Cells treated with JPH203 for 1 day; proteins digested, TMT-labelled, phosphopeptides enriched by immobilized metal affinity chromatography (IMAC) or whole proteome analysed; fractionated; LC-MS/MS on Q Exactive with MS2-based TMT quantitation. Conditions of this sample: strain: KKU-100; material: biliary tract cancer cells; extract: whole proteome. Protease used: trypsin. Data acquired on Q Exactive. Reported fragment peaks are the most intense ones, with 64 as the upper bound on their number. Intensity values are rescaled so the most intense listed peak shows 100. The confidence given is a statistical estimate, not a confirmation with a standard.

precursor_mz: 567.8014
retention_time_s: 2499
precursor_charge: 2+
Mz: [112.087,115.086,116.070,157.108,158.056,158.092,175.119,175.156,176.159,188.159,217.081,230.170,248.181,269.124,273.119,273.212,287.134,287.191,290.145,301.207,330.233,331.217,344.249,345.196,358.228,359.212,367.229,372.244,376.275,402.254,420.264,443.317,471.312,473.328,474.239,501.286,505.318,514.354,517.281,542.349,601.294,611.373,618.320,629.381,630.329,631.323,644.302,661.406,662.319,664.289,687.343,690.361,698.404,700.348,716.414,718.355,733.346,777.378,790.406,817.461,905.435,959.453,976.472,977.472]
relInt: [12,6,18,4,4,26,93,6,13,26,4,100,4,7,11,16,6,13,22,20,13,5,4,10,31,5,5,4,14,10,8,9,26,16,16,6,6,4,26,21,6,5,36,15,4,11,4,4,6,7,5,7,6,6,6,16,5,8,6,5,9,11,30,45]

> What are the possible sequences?
1. [TMT6plex]-GALASSEDR	near certain, 99%

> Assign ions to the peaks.
112.087: Imm-R-NH3; 157.108: y1-H2O; 158.092: y1-NH3; 175.119: y1; 230.170: whole tag; 273.119: y2-NH3; 287.191: b1; 290.145: y2; 330.233: a2; 358.228: b2; 443.317: a3; 471.312: b3; 514.354: a4; 542.349: b4; 611.373: b5-H2O; 629.381: b5; 664.289: y6; 698.404: b6-H2O; 716.414: b6; 777.378: y7

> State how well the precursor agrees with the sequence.
Theoretical m/z = 567.8013, thus error = +0.3 ppm.

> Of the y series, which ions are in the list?
y1, y2, y6 and y7.

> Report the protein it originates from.
Tapasin-related protein (TAPBPL, Q9BX59), residues 49 to 57.

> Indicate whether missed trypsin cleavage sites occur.
Count: 0.